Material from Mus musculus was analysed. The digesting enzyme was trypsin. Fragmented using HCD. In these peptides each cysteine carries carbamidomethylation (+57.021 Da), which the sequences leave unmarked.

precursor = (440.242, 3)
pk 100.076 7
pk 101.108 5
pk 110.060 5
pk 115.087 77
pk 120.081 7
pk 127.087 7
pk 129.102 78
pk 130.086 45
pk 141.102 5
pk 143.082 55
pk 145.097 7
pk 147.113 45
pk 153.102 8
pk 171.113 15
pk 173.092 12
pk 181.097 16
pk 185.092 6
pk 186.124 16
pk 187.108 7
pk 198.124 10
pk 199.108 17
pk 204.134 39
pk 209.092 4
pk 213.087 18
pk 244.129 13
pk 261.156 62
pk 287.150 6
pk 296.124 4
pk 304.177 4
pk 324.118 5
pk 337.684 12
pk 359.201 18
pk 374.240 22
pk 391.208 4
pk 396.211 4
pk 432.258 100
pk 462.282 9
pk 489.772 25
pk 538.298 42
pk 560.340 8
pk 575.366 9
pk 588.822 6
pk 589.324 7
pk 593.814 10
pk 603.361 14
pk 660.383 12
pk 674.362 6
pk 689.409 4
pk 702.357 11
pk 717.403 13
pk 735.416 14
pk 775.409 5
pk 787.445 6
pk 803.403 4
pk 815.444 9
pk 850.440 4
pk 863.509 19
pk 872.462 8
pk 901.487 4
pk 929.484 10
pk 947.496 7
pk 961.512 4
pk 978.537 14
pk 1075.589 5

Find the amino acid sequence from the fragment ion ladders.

Converting the precursor at m/z 440.242 (3+) to neutral mass gives 1317.704 Da.

y series, C-terminal residue first, counted from water plus a proton (19.018):
y1 147.113: +128.095 = K
y2 204.134: +57.021 = G
y3 261.156: +57.022 = G
y4 374.240: +113.084 = L/I
y6 560.340: +186.100 = a gap that could be S + V
y8 863.509: +303.169 = a gap that could be F + R
y9 978.537: +115.028 = D
y10 1075.589: +97.052 = P
MH+ exceeds the last y ion by 243.12, corresponding to a gap that could be D + K, or R + S

Stepping through the b ions from the N-terminus, beginning from a proton (1.007):
b2 143.082: +142.075 = possibly A + A
b3 244.129: +101.047 = T

From these steps alone: (142.075 Da)TPD(303.169 Da)(186.100 Da)LGGK. L = Leu or Ile.

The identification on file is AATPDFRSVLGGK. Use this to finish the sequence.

142.075 Da is AA, whose residues add up to 142.074.
303.169 Da is FR, whose residues add up to 303.170.
186.100 Da is SV, whose residues add up to 186.100.
Calculated mass 1317.704 Da; observed 1317.704 Da.

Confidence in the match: 99%
Marked peaks: 432.258 [y8²⁺] | 129.102 [y1-H2O] | 115.087 [a2] | 261.156 [y3] | 143.082 [b2] | 147.113 [y1] | 130.086 [y1-NH3] | 538.298 [y10²⁺] | 204.134 [y2] | 489.772 [y9²⁺] | 374.240 [y4] | 863.509 [y8] | 359.201 [y10³⁺] | 213.087 [PD internal] | 199.108 [TP internal] | 181.097 [TP-H2O internal] | 186.124 [y2-H2O] | 171.113 [LG internal] | 978.537 [y9] | 244.129 [b3] | 173.092 [AT internal] | 702.357 [PDFRSV internal] | 560.340 [y6] | 187.108 [y2-NH3] | 120.081 [imm F] | 145.097 [AT-CO internal] | 589.324 [y11²⁺ M+1] | 185.092 [PD-CO internal] | 588.822 [y11²⁺] | 1075.589 [y10] | 101.108 [imm K] | 961.512 [y9-NH3] | 391.208 [FRS internal] | 304.177 [FR internal]